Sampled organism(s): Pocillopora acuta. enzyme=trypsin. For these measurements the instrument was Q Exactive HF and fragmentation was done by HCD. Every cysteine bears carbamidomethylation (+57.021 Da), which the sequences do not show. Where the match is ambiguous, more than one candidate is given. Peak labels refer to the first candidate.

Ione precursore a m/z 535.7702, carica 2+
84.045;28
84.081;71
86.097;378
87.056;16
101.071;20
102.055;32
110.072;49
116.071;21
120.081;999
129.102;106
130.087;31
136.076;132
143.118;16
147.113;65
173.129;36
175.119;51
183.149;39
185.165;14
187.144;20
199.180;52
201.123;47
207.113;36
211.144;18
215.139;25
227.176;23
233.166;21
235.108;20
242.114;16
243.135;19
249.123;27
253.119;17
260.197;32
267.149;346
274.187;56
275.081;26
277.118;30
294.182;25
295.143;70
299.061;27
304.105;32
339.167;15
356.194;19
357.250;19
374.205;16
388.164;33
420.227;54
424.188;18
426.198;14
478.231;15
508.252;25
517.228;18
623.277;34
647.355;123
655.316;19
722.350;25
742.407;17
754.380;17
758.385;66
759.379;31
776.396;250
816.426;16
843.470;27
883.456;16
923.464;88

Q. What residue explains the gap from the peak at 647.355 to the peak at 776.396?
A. The residue matching the gap of 129.041 is glutamate (E), residue mass 129.043.

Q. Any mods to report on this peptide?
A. None to report.

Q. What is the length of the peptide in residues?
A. It contains 8 residues.

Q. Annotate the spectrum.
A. 84.045 Imm-E-H2O, 84.081 Imm-K-NH3, 86.097 Imm-L/I, 87.056 Imm-N, 102.055 Imm-E, 120.081 Imm-F, 129.102 y1-H2O, 130.087 y1-NH3, 147.113 y1, 215.139 internal EL-CO, 243.135 internal EL, 249.123 internal FE-CO, 260.197 y2, 267.149 a2, 275.081 internal NC, 277.118 internal FE, 295.143 b2, 388.164 internal LNC, 420.227 y3, 424.188 b3, 647.355 y5, 758.385 y6-H2O, 776.396 y6, 923.464 y7

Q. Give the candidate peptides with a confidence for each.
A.
- FFELNCLK (almost certain)

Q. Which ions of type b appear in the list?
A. b2 and b3.

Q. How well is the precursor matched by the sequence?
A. Against the calculated m/z of 535.7706, the error is -0.8 ppm.

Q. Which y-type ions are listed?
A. y1, y2, y3, y5, y6 and y7.

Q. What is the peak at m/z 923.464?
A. The peak at m/z 923.464 is the ion y7, which here means the last 7 residues (FELNCLK), charge 1+.